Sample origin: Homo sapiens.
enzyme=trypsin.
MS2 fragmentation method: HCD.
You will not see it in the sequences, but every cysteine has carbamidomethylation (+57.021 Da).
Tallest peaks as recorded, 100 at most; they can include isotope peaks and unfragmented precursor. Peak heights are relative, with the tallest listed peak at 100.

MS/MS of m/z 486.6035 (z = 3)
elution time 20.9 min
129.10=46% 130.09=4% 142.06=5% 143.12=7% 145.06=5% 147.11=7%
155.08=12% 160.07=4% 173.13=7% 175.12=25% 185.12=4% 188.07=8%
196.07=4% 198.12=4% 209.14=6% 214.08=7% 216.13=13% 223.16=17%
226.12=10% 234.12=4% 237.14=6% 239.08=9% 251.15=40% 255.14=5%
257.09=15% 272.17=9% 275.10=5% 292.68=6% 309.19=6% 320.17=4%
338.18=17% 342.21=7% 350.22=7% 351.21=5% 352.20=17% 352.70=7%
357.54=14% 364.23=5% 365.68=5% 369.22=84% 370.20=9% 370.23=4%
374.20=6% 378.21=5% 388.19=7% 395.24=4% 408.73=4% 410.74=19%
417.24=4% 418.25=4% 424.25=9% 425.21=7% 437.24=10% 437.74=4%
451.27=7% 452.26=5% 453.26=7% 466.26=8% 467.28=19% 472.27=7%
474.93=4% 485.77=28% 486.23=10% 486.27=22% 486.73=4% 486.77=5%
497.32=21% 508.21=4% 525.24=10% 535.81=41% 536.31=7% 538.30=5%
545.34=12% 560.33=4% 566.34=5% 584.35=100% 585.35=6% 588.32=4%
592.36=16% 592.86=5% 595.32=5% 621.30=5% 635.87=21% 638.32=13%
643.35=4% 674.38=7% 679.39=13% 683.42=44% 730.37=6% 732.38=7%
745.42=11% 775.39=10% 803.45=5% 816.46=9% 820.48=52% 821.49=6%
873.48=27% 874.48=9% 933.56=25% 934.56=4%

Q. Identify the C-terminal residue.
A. R = arginine.

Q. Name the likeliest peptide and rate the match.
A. [+43.0058]-GSSLHLHVSKPPR - 0.99

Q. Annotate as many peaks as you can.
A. y1 = 175.12 | y2 = 272.17 | y3 = 369.22 | y3++ = 185.12 | y4 = 497.32 | y5 = 584.35 | y5++ = 292.68 | y6 = 683.42 | y6++ = 342.21 | y7 = 820.48 | y7++ = 410.74 | y8 = 933.56 | y8++ = 467.28 | y9++ = 535.81 | y10++ = 592.36 | y10+++ = 395.24 | y11++ = 635.87 | y11+++ = 424.25 | y12++ = 679.39 | y12+++ = 453.26 | b2 = 188.07 | b3 = 275.10 | b5 = 525.24 | b6 = 638.32 | b7 = 775.39 | b7++ = 388.19 | y2-NH3 = 255.14 | y3-H2O = 351.21 | y3-NH3 = 352.20 | y5-H2O = 566.34 | y7-NH3 = 803.45 | b3-H2O = 257.09 | a2 = 160.07 | internal SK-H2O = 198.12 | internal HV-CO = 209.14 | internal SK = 216.13 | internal LH-CO = 223.16 | internal HV = 237.14 | internal LH = 251.15 | internal SLH-H2O = 320.17 | internal SLH = 338.18 | internal LHV = 350.22 | internal LHL = 364.23 | internal SSLH = 425.21 | internal SLHL = 451.27 | internal HVSK = 452.26 | y3 isotope = 370.23 | y9++ isotope = 536.31 | y5 isotope = 585.35 | y10++ isotope = 592.86 | y7 isotope = 821.49 | y8 isotope = 934.56